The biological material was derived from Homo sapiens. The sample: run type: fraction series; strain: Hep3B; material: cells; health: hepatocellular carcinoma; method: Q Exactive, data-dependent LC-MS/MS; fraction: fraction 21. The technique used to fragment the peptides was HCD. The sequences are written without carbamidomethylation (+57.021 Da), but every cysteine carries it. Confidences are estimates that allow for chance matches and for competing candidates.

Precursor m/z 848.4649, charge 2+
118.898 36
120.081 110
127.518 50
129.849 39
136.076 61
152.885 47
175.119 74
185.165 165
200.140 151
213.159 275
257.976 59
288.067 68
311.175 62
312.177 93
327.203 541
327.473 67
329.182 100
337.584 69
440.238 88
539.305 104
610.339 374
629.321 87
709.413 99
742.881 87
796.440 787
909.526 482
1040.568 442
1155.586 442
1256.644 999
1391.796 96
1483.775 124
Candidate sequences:
* LVNLTDMLSVAVQHR [secure]
Modifications: none
Monoisotopic mass: 1694.9138 Da
Error: +0.9 ppm
Protein match: Focadhesin (FOCAD, Q5VW36)
Position in protein: 1597-1611
Organism: Homo sapiens
Observed mass: 1694.915 Da
Residues whose order the peaks leave open: L1-V2
Labelled peaks:
175.119: y1
312.177: y2
440.238: y3
539.305: y4
610.339: y5
709.413: y6
796.440: y7
909.526: y8
1040.568: y9
1155.586: y10
1256.644: y11
1483.775: y13
213.159: b2
327.203: b3
185.165: a2
329.182: internal NLT